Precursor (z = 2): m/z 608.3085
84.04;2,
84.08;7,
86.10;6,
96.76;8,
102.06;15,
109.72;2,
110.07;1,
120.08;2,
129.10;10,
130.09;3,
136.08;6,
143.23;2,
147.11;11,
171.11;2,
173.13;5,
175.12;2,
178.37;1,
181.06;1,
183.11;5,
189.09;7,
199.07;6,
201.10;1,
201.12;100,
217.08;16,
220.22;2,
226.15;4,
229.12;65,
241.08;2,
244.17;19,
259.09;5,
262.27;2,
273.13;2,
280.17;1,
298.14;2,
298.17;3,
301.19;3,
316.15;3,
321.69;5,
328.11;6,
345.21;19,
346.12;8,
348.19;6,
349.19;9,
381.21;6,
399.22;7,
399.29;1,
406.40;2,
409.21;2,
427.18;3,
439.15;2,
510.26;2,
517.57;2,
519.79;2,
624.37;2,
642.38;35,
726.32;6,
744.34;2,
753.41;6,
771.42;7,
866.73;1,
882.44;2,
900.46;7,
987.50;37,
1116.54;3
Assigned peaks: Imm-E-H2O (84.04); Imm-K-NH3 (84.08); Imm-E (102.06); y1-H2O (129.10); y1-NH3 (130.09); y1 (147.11); ES-CO internal (189.09); ES-H2O internal (199.07); a2 (201.12); ES internal (217.08); y2-H2O (226.15); b2 (229.12); EE-H2O internal (241.08); y2 (244.17); EE internal (259.09); PTV-H2O internal (280.17); b3-H2O (298.14); PTV internal (298.17); b3 (316.15); y6++ (321.69); ESE-H2O internal (328.11); y3 (345.21); ESE internal (346.12); PTVT internal (399.22); b4-H2O (427.18); y6-H2O (624.37); y6 (642.38); y7-H2O (753.41); y7 (771.42); y8 (900.46); y9 (987.50); y10 (1116.54)
Proposed sequence: VESEEPTVTPK (prob. 0.99)
Modifications: none
Share of listed intensity explained: 82%
Backbone bonds with an ion: 8 of 10
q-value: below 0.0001
From protein: Myb-like domain-containing protein (TRIADDRAFT_51630, B3RK55)
Protein positions: 117-127
Neutral mass: 1214.602 Da
Order taken from the database: P6-V8

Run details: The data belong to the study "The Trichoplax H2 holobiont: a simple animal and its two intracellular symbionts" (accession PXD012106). The sample was sourced from Trichoplax sp. H2. Conditions of this sample: material: whole animals. Protease for the digest: trypsin. The measurements used Q Exactive as the mass spectrometer and HCD for fragmentation.